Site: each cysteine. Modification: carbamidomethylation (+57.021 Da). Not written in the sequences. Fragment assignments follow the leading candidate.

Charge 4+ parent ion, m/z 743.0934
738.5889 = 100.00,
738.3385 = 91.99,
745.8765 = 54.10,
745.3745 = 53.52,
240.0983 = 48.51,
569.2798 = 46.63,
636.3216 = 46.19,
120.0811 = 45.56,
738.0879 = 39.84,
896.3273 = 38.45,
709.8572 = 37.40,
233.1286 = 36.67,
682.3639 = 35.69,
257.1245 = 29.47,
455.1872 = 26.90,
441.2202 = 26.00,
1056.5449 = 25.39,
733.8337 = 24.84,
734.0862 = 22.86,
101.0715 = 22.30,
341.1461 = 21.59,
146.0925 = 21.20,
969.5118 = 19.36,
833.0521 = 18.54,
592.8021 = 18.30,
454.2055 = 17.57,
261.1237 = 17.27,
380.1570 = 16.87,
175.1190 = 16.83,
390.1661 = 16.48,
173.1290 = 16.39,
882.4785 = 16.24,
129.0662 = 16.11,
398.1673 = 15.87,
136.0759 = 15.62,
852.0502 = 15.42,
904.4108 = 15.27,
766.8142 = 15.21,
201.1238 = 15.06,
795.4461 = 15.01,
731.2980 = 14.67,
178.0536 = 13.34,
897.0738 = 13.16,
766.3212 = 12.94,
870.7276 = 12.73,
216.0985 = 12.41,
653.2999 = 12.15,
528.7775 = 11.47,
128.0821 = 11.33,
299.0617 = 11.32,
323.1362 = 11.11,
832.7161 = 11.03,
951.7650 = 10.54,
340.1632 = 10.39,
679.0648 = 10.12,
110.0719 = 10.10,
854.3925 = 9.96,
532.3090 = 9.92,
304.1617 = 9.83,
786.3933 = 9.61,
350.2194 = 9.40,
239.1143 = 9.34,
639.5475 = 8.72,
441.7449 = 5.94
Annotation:
ion	m/z
y1	175.1190
y2	304.1617
y3	441.2202
y4	569.2798
y5	682.3639
y6	795.4461
y7	882.4785
y7 2+	441.7449
y8	969.5118
y9	1056.5449
y9 2+	528.7775
y10 2+	592.8021
y11 2+	636.3216
y12 2+	709.8572
y13 2+	745.3745
b3-H2O	340.1632
b3-NH3	341.1461
precursor-H2O 4+	738.5889
int(SL-CO)	173.1290
int(SL)	201.1238
int(SQ)	216.0985
int(PY-CO)	233.1286
int(PY)	261.1237
int(PYE)	390.1661
imm Q	101.0715
imm H	110.0719
imm F	120.0811
imm Y	136.0759
y13 2+ iso1	745.8765
Proposed sequence: [Carbamyl]-GEKPYECIDCGKAFSQSSSLIQHER, firm, 99%
Elemental formula: C124H193N37O44S2
Matched intensity: 53%
Cleavages seen: 13 of 24
Organism: Homo sapiens
Neutral mass: 2968.344 Da
Order not fixed by the main ion series: G1-K12

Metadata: The analysed material came from Homo sapiens. U2OS cells expressing lysine-deficient tagged SUMO; SUMO conjugates purified, digested, SUMO-modified peptides enriched and analysed unfractionated and in fractions by nanoLC-MS/MS on a Q Exactive HF. Conditions of this sample: strain: U2OS; material: cells; method: Q Exactive HF; fraction: F3. Precursors were fragmented using HCD.